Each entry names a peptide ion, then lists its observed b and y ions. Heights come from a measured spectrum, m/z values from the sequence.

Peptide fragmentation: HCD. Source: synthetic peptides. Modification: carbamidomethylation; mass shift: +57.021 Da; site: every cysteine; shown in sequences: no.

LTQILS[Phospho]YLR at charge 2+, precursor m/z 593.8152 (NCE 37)
- 175.12:999 [y(1)]
- 215.14:310 [b(2)]
- 288.20:270 [y(2)]
- 343.20:270 [b(3)]
- 366.18:50 [y(5) 2+]
- 451.27:290 [y(3)]
- 456.28:80 [b(4)]
- 618.26:210 [y(4)]
- 731.35:60 [y(5)]
- 844.43:150 [y(6)]

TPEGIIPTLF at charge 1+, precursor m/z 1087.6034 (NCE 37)
- 166.09:30 [y(1)]
- 199.11:569 [b(2)]
- 279.17:170 [y(2)]
- 328.15:140 [b(3)]
- 380.22:30 [y(3)]
- 385.17:999 [b(4)]
- 477.27:140 [y(4)]
- 498.26:509 [b(5)]
- 590.35:30 [y(5)]
- 611.34:40 [b(6)]

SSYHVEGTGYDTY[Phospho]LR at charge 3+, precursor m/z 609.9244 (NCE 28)
- 175.12:40 [y(1)]
- 288.20:140 [y(2)]
- 316.64:110 [y(4) 2+]
- 374.16:100 [y(5) 2+]
- 455.69:30 [y(6) 2+]
- 459.70:20 [b(9) 2+]
- 475.19:150 [b(4)]
- 531.23:270 [y(3)]
- 574.26:180 [b(5)]
- 632.28:599 [y(4)]
- 703.30:160 [b(6)]
- 747.31:999 [y(5)]
- 760.33:90 [b(7)]
- 861.37:90 [b(8)]
- 910.37:120 [y(6)]
- 918.40:380 [b(9)]
- 967.39:130 [y(7)]
- 1081.46:60 [b(10)]
- 1196.49:30 [b(11)]

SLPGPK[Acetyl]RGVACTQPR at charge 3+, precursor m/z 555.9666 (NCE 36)
- 175.12:20 [y(1)]
- 201.12:40 [b(2)]
- 272.17:40 [y(2)]
- 400.23:10 [y(3)]
- 501.28:40 [y(4)]
- 522.77:20 [y(9) 2+]
- 607.82:30 [y(10) 2+]
- 656.35:330 [y(11) 2+]
- 661.31:50 [y(5)]
- 684.86:899 [y(12) 2+]
- 732.35:80 [y(6)]
- 733.39:999 [y(13) 2+]
- 888.44:50 [y(8)]

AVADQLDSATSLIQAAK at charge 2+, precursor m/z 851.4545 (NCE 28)
- 147.11:70 [y(1)]
- 171.11:280 [b(2)]
- 218.15:100 [y(2)]
- 242.15:170 [b(3)]
- 289.19:180 [y(3)]
- 357.18:200 [b(4)]
- 417.25:290 [y(4)]
- 485.24:190 [b(5)]
- 530.33:190 [y(5)]
- 598.32:200 [b(6)]
- 643.41:100 [y(6)]
- 673.37:30 [y(13) 2+]
- 713.35:90 [b(7)]
- 730.45:240 [y(7)]
- 730.88:20 [y(14) 2+]
- 766.40:40 [y(15) 2+]
- 800.38:50 [b(8)]
- 831.49:440 [y(8)]
- 871.42:60 [b(9)]
- 902.53:270 [y(9)]
- 972.46:30 [b(10)]
- 989.56:460 [y(10)]
- 1104.59:999 [y(11)]
- 1172.58:20 [b(12)]
- 1217.67:509 [y(12)]
- 1285.66:20 [b(13)]
- 1345.73:100 [y(13)]
- 1460.76:100 [y(14)]
- 1531.80:70 [y(15)]